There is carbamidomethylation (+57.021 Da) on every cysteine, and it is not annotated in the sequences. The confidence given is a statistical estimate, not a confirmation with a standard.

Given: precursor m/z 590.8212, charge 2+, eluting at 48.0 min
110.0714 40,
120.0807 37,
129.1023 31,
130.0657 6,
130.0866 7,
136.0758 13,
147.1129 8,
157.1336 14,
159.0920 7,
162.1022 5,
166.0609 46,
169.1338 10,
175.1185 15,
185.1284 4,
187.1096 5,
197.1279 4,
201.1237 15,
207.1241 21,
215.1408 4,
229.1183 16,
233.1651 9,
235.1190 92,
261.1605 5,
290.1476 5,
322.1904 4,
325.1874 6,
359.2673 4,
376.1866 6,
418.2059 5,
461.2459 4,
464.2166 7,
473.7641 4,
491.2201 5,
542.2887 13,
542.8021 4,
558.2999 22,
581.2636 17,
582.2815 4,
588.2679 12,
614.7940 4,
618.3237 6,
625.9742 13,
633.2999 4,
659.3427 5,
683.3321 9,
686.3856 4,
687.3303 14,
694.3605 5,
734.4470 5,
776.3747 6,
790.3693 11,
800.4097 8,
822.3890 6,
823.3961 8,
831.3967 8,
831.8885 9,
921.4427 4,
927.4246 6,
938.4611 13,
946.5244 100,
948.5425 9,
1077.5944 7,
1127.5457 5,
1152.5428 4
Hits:
1. PHPDFLDVLK (prob. 99%)
Modified residues: none | Monoisotopic mass: 1179.6288 Da | Error: -0.8 ppm | Precursor neutral mass: 1179.628 Da
What each peak is: 147.1129 = y1 | 359.2673 = y3 | 734.4470 = y6 | 946.5244 = y8 | 473.7641 = y8(2+) | 542.2887 = y9(2+) | 235.1190 = b2 | 822.3890 = b7 | 921.4427 = b8 | 129.1023 = y1-18 | 130.0866 = y1-17 | 207.1241 = a2 | 201.1237 = LD-28 internal | 229.1183 = LD internal | 233.1651 = FL-28 internal | 261.1605 = FL internal | 376.1866 = DFL internal | 588.2679 = PDFLD internal | 687.3303 = PDFLDV internal | 110.0714 = immonium H | 120.0807 = immonium F

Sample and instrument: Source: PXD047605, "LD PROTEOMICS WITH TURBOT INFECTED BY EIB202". The sample under study is from Scophthalmus maximus. Conditions of this sample: material: liver lipid droplets; time: 48 hours post-injection; treatment: PBS injection (control). The protease here was trypsin. Data were collected with HCD fragmentation on Q Exactive HF.